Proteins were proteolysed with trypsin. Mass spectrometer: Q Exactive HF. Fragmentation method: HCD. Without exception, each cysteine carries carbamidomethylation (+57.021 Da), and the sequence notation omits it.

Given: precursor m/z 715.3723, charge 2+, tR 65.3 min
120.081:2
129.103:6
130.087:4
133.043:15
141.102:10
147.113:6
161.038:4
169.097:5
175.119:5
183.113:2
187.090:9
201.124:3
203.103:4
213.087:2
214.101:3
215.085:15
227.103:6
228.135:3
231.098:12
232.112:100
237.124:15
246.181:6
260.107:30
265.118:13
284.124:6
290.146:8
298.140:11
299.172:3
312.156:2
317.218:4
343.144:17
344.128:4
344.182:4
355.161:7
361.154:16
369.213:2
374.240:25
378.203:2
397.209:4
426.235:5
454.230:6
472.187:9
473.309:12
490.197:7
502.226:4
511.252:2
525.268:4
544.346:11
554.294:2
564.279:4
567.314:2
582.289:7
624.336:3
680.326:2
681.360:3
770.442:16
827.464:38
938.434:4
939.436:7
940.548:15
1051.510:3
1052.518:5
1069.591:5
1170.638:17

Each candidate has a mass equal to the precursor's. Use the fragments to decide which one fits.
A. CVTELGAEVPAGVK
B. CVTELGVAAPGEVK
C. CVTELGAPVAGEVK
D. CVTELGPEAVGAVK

The answer is D. Counting the matched b and y ions gives 11 for A, 10 for B, 10 for C and 14 for D.

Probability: 99%
Identified fragments:
  129.103 y1-H2O
  130.087 y1-NH3
  133.043 a1
  147.113 y1
  183.113 internal-VT-H2O
  201.124 internal-VT
  203.103 internal-TE-CO
  213.087 internal-TE-H2O
  227.103 internal-PE
  228.135 internal-AVG
  231.098 internal-TE
  232.112 a2
  246.181 y2
  260.107 b2
  284.124 internal-GPE
  298.140 internal-PEA
  299.172 internal-AVGA
  317.218 y3
  343.144 b3-H2O
  344.182 internal-TEL
  355.161 internal-GPEA
  361.154 b3
  374.240 y4
  397.209 internal-ELGP
  454.230 internal-PEAVG
  472.187 b4-H2O
  473.309 y5
  490.197 b4
  525.268 internal-PEAVGA
  544.346 y6
  770.442 y8
  827.464 y9
  940.548 y10
  1069.591 y11
  1170.638 y12